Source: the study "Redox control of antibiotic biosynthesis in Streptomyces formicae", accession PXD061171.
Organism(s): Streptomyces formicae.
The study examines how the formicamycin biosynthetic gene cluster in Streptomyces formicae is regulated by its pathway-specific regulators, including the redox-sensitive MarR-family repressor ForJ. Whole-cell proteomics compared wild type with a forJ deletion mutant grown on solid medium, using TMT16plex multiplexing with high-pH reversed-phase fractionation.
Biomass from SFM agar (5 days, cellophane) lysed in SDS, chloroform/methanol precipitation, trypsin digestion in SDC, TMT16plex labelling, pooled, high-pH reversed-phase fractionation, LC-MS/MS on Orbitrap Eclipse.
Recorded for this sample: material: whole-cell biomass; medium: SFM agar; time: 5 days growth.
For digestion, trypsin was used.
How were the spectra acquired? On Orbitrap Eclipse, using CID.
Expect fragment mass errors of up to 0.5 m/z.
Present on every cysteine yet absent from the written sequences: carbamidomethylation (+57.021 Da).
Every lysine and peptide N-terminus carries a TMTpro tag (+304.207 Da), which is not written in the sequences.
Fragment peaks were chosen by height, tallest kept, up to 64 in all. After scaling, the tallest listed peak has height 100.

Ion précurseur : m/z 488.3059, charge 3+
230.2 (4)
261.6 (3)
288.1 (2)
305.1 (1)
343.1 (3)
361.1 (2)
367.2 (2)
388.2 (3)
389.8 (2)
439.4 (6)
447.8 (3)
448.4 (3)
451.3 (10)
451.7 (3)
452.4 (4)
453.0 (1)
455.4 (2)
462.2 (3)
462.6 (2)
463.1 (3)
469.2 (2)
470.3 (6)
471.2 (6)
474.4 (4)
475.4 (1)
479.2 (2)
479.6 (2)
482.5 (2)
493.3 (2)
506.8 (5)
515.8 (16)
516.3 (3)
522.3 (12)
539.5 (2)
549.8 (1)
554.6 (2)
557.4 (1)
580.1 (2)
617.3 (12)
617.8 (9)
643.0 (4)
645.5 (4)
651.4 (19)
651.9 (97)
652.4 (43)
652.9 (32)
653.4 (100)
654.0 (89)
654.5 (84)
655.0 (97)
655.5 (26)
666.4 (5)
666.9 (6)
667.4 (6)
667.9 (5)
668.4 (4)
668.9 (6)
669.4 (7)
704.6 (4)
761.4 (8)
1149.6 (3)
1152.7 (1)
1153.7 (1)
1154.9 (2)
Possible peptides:
#1 RLFGYAK	probable
Mods: only the fixed ones
Chemical formula: C57[13C]14H113N13[15N]4O15
Precursor mass error: +0.4 ppm
Cleavages seen: 2 of 6
Source protein: PAS domain-containing protein (KY5_6797, A0A291QK52)
Measured neutral mass: 1461.896 Da
Order taken from the database: R1-Y5
Peak identities: 451.3 y1; 471.2 b5++; 482.5 precursor-H2O+++; 506.8 b6++; 522.3 y2; 667.4 y3-H2O; 761.4 b4-NH3